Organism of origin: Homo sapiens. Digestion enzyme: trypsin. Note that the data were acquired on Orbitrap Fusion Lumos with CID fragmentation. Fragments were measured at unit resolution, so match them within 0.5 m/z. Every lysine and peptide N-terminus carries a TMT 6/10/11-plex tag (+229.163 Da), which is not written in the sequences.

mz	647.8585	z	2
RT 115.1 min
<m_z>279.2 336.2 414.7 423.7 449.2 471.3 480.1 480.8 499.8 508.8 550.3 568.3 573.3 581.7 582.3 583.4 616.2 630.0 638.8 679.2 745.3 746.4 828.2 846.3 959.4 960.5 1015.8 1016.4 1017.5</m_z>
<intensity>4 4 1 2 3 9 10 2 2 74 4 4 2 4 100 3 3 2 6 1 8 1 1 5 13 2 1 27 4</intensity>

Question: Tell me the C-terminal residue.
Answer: It is leucine or isoleucine (L/I).

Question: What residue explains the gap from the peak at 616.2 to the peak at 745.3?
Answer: The match is glutamate (E): gap 129.1, residue mass 129.0.

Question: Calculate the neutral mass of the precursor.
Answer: It is 1293.702 Da, since (m/z − 1.00728) × 2 gives that value.

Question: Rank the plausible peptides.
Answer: SDALETLGFL (firm)

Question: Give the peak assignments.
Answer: 279.2 y2, 336.2 y3, 449.2 y4, 550.3 y5, 616.2 b4, 638.8 precursor-H2O++, 745.3 b5, 746.4 b5 iso1, 846.3 b6, 959.4 b7, 1016.4 b8, 1017.5 b8 iso1

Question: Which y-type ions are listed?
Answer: y2, y3, y4 and y5.